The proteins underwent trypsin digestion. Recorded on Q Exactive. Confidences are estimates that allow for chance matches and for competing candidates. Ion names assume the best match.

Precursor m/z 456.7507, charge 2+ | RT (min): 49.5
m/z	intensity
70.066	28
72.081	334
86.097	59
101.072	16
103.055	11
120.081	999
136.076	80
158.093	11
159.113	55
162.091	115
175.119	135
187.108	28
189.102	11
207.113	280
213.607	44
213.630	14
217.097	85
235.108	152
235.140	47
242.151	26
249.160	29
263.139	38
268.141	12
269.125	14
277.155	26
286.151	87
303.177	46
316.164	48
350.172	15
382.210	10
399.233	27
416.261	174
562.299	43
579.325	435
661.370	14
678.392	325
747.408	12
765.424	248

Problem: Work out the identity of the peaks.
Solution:
72.081,immonium V
86.097,immonium L/I
101.072,immonium Q
120.081,immonium F
136.076,immonium Y
158.093,y_1-NH3
159.113,int. SV-CO
175.119,y_1
187.108,int. SV
207.113,a_2
217.097,b_2-H2O
235.108,b_2
242.151,int. LQ
249.160,int. YL-CO
263.139,int. VY
277.155,int. YL
286.151,y_2-NH3
303.177,y_2
316.164,b_3-H2O
350.172,int. SVY
399.233,y_3-NH3
416.261,y_3
562.299,y_4-NH3
579.325,y_4
661.370,y_5-NH3
678.392,y_5
747.408,y_6-H2O
765.424,y_6

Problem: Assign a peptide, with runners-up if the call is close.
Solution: FSVYLQR [high]

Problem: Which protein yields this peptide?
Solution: Galectin (DPMN_087444, A0A9D4KST6), residues 37 to 43.

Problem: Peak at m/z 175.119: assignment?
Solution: You are looking at y_1 at m/z 175.119, which corresponds to the last residue (R), charge 1+.

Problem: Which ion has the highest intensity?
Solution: m/z 120.081 is labelled immonium F, which refers to the immonium ion of phenylalanine.